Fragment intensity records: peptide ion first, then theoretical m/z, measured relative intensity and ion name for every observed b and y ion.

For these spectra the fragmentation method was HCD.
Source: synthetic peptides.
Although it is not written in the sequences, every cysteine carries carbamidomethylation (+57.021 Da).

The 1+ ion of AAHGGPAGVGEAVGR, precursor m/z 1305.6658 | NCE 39
m/z 175.1190 intensidad 34 y1
m/z 232.1404 intensidad 21 y2
m/z 280.1404 intensidad 75 b3
m/z 331.2088 intensidad 13 y3
m/z 337.1619 intensidad 40 b4
m/z 394.1833 intensidad 100 b5
m/z 402.2459 intensidad 80 y4
m/z 491.2361 intensidad 16 b6
m/z 531.2885 intensidad 22 y5
m/z 562.2732 intensidad 59 b7
m/z 588.3100 intensidad 21 y6
m/z 619.2947 intensidad 97 b8
m/z 718.3631 intensidad 67 b9
m/z 744.3999 intensidad 26 y8
m/z 775.3846 intensidad 29 b10
m/z 904.4272 intensidad 57 b11
m/z 912.4897 intensidad 31 y10
m/z 969.5112 intensidad 18 y11
m/z 975.4643 intensidad 45 b12
m/z 1026.5327 intensidad 36 y12
m/z 1074.5327 intensidad 25 b13
m/z 1131.5542 intensidad 14 b14
m/z 1163.5916 intensidad 14 y13

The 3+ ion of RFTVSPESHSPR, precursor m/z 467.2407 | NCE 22
m/z 175.1190 intensidad 4 y1
m/z 248.6350 intensidad 34 y4^2+
m/z 272.1717 intensidad 10 y2
m/z 292.1510 intensidad 95 y5^2+
m/z 296.1661 intensidad 7 b5^2+
m/z 344.6925 intensidad 5 b6^2+
m/z 356.6723 intensidad 2 y6^2+
m/z 359.2037 intensidad 53 y3
m/z 405.1987 intensidad 100 y7^2+
m/z 409.2138 intensidad 7 b7^2+
m/z 448.7147 intensidad 23 y8^2+
m/z 452.7298 intensidad 8 b8^2+
m/z 496.2627 intensidad 39 y4
m/z 498.2489 intensidad 4 y9^2+
m/z 504.2929 intensidad 38 b4
m/z 521.2593 intensidad 28 b9^2+
m/z 564.7753 intensidad 14 b10^2+
m/z 583.2947 intensidad 56 y5
m/z 591.3250 intensidad 92 b5
m/z 613.3016 intensidad 3 b11^2+
m/z 622.3069 intensidad 11 y11^2+
m/z 712.3373 intensidad 17 y6
m/z 809.3900 intensidad 20 y7
m/z 817.4203 intensidad 52 b7
m/z 904.4523 intensidad 19 b8

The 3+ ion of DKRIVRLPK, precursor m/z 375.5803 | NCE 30
m/z 147.1128 intensidad 18 y1
m/z 200.6188 intensidad 3 b3^2+
m/z 244.1656 intensidad 12 y2
m/z 257.1608 intensidad 6 b4^2+
m/z 357.2496 intensidad 3 y3
m/z 384.7456 intensidad 100 b6^2+
m/z 400.2303 intensidad 6 b3
m/z 441.3058 intensidad 85 y7^2+
m/z 489.8140 intensidad 21 b8^2+
m/z 505.3533 intensidad 9 y8^2+
m/z 513.3508 intensidad 6 y4
m/z 725.5032 intensidad 3 y6

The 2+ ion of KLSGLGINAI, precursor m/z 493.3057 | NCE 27
m/z 132.1019 intensidad 53 y1
m/z 203.1390 intensidad 41 y2
m/z 242.1863 intensidad 8 b2
m/z 317.1819 intensidad 11 y3
m/z 329.2183 intensidad 7 b3
m/z 335.2183 intensidad 7 b7^2+
m/z 386.2398 intensidad 2 b4
m/z 392.2398 intensidad 18 b8^2+
m/z 427.7584 intensidad 33 b9^2+
m/z 487.2875 intensidad 2 y5
m/z 499.3239 intensidad 29 b5
m/z 556.3453 intensidad 44 b6
m/z 657.3930 intensidad 2 y7
m/z 669.4294 intensidad 65 b7
m/z 744.4250 intensidad 3 y8
m/z 783.4723 intensidad 100 b8
m/z 854.5094 intensidad 80 b9

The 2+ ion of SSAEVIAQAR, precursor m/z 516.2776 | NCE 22
m/z 175.0713 intensidad 11 b2
m/z 175.1190 intensidad 3 y1
m/z 246.1084 intensidad 8 b3
m/z 246.1561 intensidad 9 y2
m/z 329.2057 intensidad 3 y6^2+
m/z 374.2146 intensidad 18 y3
m/z 375.1510 intensidad 36 b4
m/z 393.7271 intensidad 2 y7^2+
m/z 429.2456 intensidad 14 y8^2+
m/z 445.2518 intensidad 62 y4
m/z 472.7616 intensidad 2 y9^2+
m/z 474.2195 intensidad 38 b5
m/z 558.3358 intensidad 100 y5
m/z 587.3035 intensidad 15 b6
m/z 657.4042 intensidad 56 y6
m/z 786.4468 intensidad 27 y7
m/z 857.4839 intensidad 18 y8

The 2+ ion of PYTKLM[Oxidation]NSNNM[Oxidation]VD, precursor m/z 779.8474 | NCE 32
m/z 134.0448 intensidad 3 y1
m/z 261.1234 intensidad 78 b2
m/z 362.1711 intensidad 43 b3
m/z 380.1486 intensidad 17 y3
m/z 476.2339 intensidad 4 b8^2+
m/z 490.2660 intensidad 34 b4
m/z 494.1915 intensidad 7 y4
m/z 533.2553 intensidad 17 b9^2+
m/z 590.2768 intensidad 100 b10^2+
m/z 603.3501 intensidad 30 b5
m/z 663.7945 intensidad 67 b11^2+
m/z 750.3855 intensidad 27 b6
m/z 864.4284 intensidad 16 b7
m/z 951.4604 intensidad 11 b8
m/z 1065.5034 intensidad 19 b9
m/z 1179.5463 intensidad 20 b10
m/z 1298.5715 intensidad 5 y11

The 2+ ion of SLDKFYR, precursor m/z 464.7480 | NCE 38
m/z 175.1190 intensidad 8 y1
m/z 201.1234 intensidad 29 b2
m/z 307.1765 intensidad 7 y4^2+
m/z 316.1503 intensidad 8 b3
m/z 338.1823 intensidad 12 y2
m/z 364.6899 intensidad 4 y5^2+
m/z 421.2320 intensidad 2 y6^2+
m/z 485.2507 intensidad 42 y3
m/z 613.3456 intensidad 61 y4
m/z 728.3726 intensidad 100 y5
m/z 841.4567 intensidad 4 y6

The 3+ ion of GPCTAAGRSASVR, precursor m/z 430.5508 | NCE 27
m/z 155.0815 intensidad 10 b2
m/z 175.1190 intensidad 3 y1
m/z 315.1122 intensidad 9 b3
m/z 366.7092 intensidad 4 y7^2+
m/z 402.2278 intensidad 13 y8^2+
m/z 437.7463 intensidad 26 y9^2+
m/z 488.2701 intensidad 72 y10^2+
m/z 519.2885 intensidad 2 y5
m/z 568.2855 intensidad 100 y11^2+

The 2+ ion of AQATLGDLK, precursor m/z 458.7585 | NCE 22
m/z 147.1128 intensidad 1 y1
m/z 200.1030 intensidad 52 b2
m/z 260.1969 intensidad 9 y2
m/z 271.1401 intensidad 11 b3
m/z 372.1878 intensidad 2 b4
m/z 423.2400 intensidad 7 y8^2+
m/z 432.2453 intensidad 9 y4
m/z 485.2718 intensidad 1 b5
m/z 545.3293 intensidad 7 y5
m/z 646.3770 intensidad 24 y6
m/z 657.3203 intensidad 2 b7
m/z 717.4141 intensidad 100 y7

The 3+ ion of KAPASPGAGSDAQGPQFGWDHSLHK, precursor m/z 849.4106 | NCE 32
m/z 147.1128 intensidad 24 y1
m/z 200.1394 intensidad 23 b2
m/z 228.1343 intensidad 8 b5^2+
m/z 284.1717 intensidad 34 y2
m/z 311.1770 intensidad 8 y5^2+
m/z 397.2558 intensidad 11 y3
m/z 455.2613 intensidad 23 b5
m/z 470.2302 intensidad 8 b11^2+
m/z 484.2878 intensidad 31 y4
m/z 505.7487 intensidad 8 b12^2+
m/z 563.7751 intensidad 9 y9^2+
m/z 621.3467 intensidad 51 y5
m/z 676.3307 intensidad 34 y11^2+
m/z 680.3726 intensidad 11 b8
m/z 704.8415 intensidad 41 y12^2+
m/z 710.8444 intensidad 25 b16^2+
m/z 736.3737 intensidad 31 y6
m/z 804.3893 intensidad 16 y14^2+
m/z 905.9290 intensidad 7 b19^2+
m/z 922.4530 intensidad 31 y7
m/z 933.9295 intensidad 18 y17^2+
m/z 939.4531 intensidad 39 b11
m/z 969.4481 intensidad 8 y18^2+
m/z 979.4744 intensidad 100 y8
m/z 997.9588 intensidad 9 y19^2+
m/z 1010.4902 intensidad 31 b12
m/z 1046.4852 intensidad 95 y20^2+
m/z 1090.0012 intensidad 33 y21^2+
m/z 1125.5198 intensidad 25 y22^2+
m/z 1126.5428 intensidad 60 y9
m/z 1132.0300 intensidad 6 b23^2+
m/z 1138.5487 intensidad 38 b13
m/z 1174.0461 intensidad 35 y23^2+
m/z 1195.5702 intensidad 31 b14
m/z 1209.5647 intensidad 10 y24^2+
m/z 1351.6542 intensidad 27 y11
m/z 1408.6757 intensidad 35 y12
m/z 1607.7714 intensidad 8 y14

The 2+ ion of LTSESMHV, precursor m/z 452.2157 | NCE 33
m/z 118.0863 intensidad 10 y1
m/z 215.1390 intensidad 30 b2
m/z 255.1452 intensidad 100 y2
m/z 386.1856 intensidad 6 y3
m/z 473.2177 intensidad 19 y4
m/z 602.2603 intensidad 6 y5
m/z 689.2923 intensidad 53 y6
m/z 790.3400 intensidad 27 y7